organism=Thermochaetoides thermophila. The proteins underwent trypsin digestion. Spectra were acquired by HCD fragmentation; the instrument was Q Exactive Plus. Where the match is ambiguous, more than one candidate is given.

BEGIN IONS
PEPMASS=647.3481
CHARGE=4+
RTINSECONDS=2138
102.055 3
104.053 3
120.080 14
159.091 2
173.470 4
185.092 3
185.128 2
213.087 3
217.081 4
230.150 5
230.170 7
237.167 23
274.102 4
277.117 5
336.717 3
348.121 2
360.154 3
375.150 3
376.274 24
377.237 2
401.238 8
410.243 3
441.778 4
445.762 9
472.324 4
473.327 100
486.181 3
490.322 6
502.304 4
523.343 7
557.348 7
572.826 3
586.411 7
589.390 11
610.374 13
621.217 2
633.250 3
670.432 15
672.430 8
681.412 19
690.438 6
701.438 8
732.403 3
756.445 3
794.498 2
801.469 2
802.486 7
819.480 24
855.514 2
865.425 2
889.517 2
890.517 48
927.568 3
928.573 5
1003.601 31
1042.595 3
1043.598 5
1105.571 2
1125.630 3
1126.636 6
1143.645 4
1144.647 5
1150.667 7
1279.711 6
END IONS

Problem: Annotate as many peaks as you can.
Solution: 376.274 = y1 +K[TMT6plex], 473.327 = y2 +P, 237.167 = y2²⁺, 586.411 = y3 +L, 701.438 = y4 +D, 802.486 = y5 +T, 1105.571 = y8 +GDM, 377.237 = b1 +[TMT6plex]-F, 490.322 = b2 +I, 589.390 = b3 +V, 690.438 = b4 +T, 819.480 = b5 +E, 890.517 = b6 +A, 1003.601 = b7 +L, 1150.667 = b8 +F, 1279.711 = b9 +E, 672.430 = b4-H2O, 801.469 = b5-H2O, 185.128 = internal AL, 217.081 = internal TD, 274.102 = internal TGD, 277.117 = internal FE, 348.121 = internal DMT, 375.150 = internal TTGD, 102.055 = E immonium, 104.053 = M immonium, 120.080 = F immonium, 230.170 = intact tag

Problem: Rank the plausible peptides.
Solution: [TMT6plex]-FIVTEALFETTGDMTDLPK[TMT6plex]
Est. probability: 0.99

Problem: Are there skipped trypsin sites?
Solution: It has none.

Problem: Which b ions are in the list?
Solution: b1, b2, b3, b4, b5, b6, b7, b8 and b9.